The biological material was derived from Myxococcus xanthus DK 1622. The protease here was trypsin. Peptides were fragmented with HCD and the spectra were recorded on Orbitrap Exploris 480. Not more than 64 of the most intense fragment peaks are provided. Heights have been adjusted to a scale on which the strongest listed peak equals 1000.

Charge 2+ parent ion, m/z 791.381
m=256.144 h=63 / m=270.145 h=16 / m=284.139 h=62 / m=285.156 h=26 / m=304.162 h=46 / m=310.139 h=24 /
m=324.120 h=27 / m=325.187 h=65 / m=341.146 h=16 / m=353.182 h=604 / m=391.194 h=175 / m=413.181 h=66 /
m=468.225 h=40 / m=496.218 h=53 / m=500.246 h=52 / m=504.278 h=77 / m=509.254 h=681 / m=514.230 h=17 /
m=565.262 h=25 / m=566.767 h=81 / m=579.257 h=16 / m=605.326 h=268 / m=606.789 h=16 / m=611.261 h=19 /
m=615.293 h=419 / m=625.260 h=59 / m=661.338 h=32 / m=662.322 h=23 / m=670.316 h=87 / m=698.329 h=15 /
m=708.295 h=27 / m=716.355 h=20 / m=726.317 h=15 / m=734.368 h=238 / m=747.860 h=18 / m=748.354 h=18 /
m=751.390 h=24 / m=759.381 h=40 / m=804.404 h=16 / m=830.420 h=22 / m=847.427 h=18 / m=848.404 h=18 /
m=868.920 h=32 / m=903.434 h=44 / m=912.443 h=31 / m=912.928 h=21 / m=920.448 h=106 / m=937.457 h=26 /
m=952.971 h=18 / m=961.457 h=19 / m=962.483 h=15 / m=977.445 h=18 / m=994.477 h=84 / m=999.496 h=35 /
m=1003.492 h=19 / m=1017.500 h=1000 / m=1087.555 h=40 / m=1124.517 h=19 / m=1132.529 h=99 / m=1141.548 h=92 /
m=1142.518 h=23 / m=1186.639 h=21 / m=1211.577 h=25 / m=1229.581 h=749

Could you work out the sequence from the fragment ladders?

Charge 2+ and m/z 791.381 put the neutral mass of the precursor at 1580.747 Da.

Starting from water plus a proton (19.018), the y series reads from the C-terminus:
y2 304.162: +285.144 = a gap, perhaps E + R, or V + W
y3 391.194: +87.032 = S
y4 504.278: +113.084 = L/I
y5 605.326: +101.048 = T
y6 734.368: +129.042 = E
y7 920.448: +186.080 = W
y8 1017.500: +97.052 = P
y9 1132.529: +115.029 = D
y10 1229.581: +97.052 = P
From: last y ion; to: whole peptide (MH+); difference: 352.17 = a gap, not read here

b series read N-terminus first; origin at a proton (1.007):
b(n) 353.182: +352.175 = a gap, not read here
b(n) 565.262: +212.080 = a gap, perhaps D + P
b(n) 977.445: +412.183 = a gap, not read here

Reading, N- to C-terminus: [gap 352.175]PDPWETLS[gap 285.144] (unresolved stretches are given as masses). Leu and Ile weigh the same, so both are written L.

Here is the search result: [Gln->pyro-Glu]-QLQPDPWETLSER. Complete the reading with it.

[Gln->pyro-Glu]-QLQ weighs 352.175, for the gap of 352.175.
ER weighs 285.144, for the gap of 285.144.
Total: 1580.747 Da calculated, 1580.747 Da from the precursor.

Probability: 99%
Ions assigned: {"304.162": "y(2)", "391.194": "y(3)", "504.278": "y(4)", "605.326": "y(5)", "734.368": "y(6)", "920.448": "y(7)", "1017.500": "y(8)", "509.254": "y(8)^2", "1132.529": "y(9)", "566.767": "y(9)^2", "1229.581": "y(10)", "615.293": "y(10)^2", "353.182": "b(3)", "565.262": "b(5)", "977.445": "b(8)", "716.355": "y(6)-18", "999.496": "y(8)-18", "500.246": "y(8)-18^2", "1211.577": "y(10)-18", "670.316": "y(11)-18^2", "325.187": "a(3)", "256.144": "internal PW-28", "284.139": "internal PW", "310.139": "internal PDP", "341.146": "internal QPD", "413.181": "internal PWE", "496.218": "internal PDPW", "514.230": "internal PWET", "625.260": "internal PDPWE"}
Likely co-fragmented peptide: LGTGLFGGEGFIMQR [z=2] - y(6) 751.390, y(8) 937.457, y(9) 994.477, y(10) 1141.548